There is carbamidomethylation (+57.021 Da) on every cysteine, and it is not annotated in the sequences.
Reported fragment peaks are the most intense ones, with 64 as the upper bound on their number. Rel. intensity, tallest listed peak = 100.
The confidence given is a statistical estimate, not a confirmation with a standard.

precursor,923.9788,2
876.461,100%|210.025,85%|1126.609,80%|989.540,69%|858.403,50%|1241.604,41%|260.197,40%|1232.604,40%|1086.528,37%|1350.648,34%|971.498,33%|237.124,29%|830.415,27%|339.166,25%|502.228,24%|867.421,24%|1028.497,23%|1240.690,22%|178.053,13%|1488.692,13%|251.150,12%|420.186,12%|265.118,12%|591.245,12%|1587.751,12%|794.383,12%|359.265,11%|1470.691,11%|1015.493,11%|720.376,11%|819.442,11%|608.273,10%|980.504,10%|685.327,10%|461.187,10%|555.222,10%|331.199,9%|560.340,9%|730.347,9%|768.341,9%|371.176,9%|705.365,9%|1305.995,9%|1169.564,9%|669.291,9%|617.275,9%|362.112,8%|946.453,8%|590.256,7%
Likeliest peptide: TSTGNFLHIGVCSNVLK
Assignment confidence: firm
Close rivals: none in contention
Modifications: only the fixed ones; Formula: C80H131N23O25S; Calculated monoisotopic mass: 1845.9407 Da; Precursor error: +1.3 ppm; Matched intensity: 52%; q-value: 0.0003; Protein: Complement C3 (LOC106605128, A0ABM3ETF7); Protein's organism: Salmo salar; Neutral mass: 1845.943 Da; Order not fixed by the main ion series: T1-F6, S13-N14, L16-K17
Peak assignments:
251.150	internal LH
260.197	y(2)+
359.265	y(3)+
362.112	internal CSN
420.186	internal TGNF
560.340	y(5)+
590.256	b(6)-H2O+
591.245	b(6)-NH3+
608.273	b(6)+
720.376	y(6)+
794.383	b(15)++
819.442	y(7)+
830.415	a(8)+
858.403	b(8)+
876.461	y(8)+
971.498	b(9)+
989.540	y(9)+
1028.497	b(10)+
1126.609	y(10)+
1470.691	b(14)-H2O+
1488.692	b(14)+
1587.751	b(15)+

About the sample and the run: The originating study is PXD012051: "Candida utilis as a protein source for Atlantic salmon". Sample from Salmo salar. Sample details: material: blood plasma. Peptides were produced with trypsin as the protease. Instrument of acquisition: Q Exactive.